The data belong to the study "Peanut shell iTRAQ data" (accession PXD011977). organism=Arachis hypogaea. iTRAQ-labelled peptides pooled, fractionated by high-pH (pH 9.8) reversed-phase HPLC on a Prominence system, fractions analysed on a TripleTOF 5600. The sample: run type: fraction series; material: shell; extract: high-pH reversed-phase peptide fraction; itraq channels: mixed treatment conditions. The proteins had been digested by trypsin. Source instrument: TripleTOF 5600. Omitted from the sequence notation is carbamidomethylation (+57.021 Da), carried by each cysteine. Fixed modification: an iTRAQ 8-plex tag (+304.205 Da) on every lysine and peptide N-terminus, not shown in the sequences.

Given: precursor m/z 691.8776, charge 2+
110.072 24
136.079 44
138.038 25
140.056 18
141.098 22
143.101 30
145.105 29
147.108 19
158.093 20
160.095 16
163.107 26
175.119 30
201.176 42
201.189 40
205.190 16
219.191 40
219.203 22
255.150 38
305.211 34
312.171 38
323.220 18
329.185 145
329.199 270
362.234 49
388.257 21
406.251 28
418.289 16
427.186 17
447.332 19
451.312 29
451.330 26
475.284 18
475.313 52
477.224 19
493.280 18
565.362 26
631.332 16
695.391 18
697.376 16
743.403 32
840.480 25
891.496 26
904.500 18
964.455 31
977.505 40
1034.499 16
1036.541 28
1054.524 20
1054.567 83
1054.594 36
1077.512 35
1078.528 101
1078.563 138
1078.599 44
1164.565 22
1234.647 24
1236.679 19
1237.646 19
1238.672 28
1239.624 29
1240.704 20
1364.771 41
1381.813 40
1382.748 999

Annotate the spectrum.
m/z 175.119: y1
m/z 329.199: y3
m/z 743.403: y7
m/z 977.505: y9
m/z 840.480: b5
m/z 1054.567: b7
m/z 158.093: y1-NH3
m/z 312.171: y3-NH3
m/z 427.186: y4-NH3
m/z 475.284: b2-H2O
m/z 305.211: intact tag

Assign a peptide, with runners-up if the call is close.
TSFSLVDGPR, 99%